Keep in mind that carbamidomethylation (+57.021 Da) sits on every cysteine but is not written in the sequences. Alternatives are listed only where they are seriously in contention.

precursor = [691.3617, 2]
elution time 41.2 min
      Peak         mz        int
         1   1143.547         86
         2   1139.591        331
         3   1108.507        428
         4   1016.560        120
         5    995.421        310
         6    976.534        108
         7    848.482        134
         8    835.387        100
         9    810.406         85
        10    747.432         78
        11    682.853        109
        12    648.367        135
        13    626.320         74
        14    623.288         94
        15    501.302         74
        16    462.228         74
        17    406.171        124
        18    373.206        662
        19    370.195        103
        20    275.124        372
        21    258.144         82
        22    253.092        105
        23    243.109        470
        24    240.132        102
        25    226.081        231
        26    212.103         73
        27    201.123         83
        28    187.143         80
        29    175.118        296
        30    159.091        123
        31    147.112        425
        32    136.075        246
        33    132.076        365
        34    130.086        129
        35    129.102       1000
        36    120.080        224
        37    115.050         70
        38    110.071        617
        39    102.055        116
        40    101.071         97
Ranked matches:
  NQYQTVFKPEK: 0.99
Mods: none | Matched intensity: 57% | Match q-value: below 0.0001 | Source protein: PIK3AP1 (MEDL_35201, A0A8S3SNU5) | Organism: Mytilus edulis
Fragment annotation: 101.071 (imm. Q); 102.055 (imm. E); 120.080 (imm. F); 129.102 (y(1)-H2O); 130.086 (y(1)-NH3); 136.075 (imm. Y); 147.112 (y(1)); 201.123 (internal-TV); 226.081 (b(2)-NH3); 243.109 (b(2)); 258.144 (y(2)-H2O); 373.206 (y(3)); 406.171 (b(3)); 501.302 (y(4)); 648.367 (y(5)); 682.853 (p-NH3 2+); 747.432 (y(6)); 848.482 (y(7)); 976.534 (y(8)); 1139.591 (y(9))

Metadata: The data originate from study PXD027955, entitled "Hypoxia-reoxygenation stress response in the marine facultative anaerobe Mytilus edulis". The sample is from Mytilus edulis. Sample details: material: digestive gland mitochondria; extract: phosphoprotein enrichment; treatment: hypoxia-reoxygenation (10 min anoxia, 15 min reoxygenation). Cleaved with trypsin. The mass spectrometer was Q Exactive.